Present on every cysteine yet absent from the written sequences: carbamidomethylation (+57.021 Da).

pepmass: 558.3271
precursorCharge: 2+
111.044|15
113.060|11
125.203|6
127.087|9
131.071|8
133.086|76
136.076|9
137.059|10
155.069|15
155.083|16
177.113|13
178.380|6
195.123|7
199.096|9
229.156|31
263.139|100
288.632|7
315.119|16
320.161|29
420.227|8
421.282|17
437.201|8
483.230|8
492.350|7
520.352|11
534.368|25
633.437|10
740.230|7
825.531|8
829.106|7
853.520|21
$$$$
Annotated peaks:
263.139 → y2+ +PF
320.161 → y3+ +G
483.230 → y4+ +Y
520.352 → b5+
633.437 → b6+ +I
853.520 → b8+ +YG
825.531 → a8+
421.282 → internal PPLL
534.368 → internal PPLLI
136.076 → imm Y
Peptide: VPPLLIYGPF
Probability: 70%
Alternative assignments: another sequence or form, probability 30%

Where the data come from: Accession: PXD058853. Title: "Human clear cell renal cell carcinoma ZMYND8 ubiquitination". Sample source (organism): Homo sapiens. Recorded for this sample: strain: HEK293T; material: cell lysate immunoprecipitate; genotype: overexpression of tagged ZMYND8, ubiquitin and SPOP. The peptides result from digestion with trypsin. Spectra were acquired on LTQ Orbitrap Elite. Fragment peaks have been charge-reduced to 1+ wherever their charge could be determined.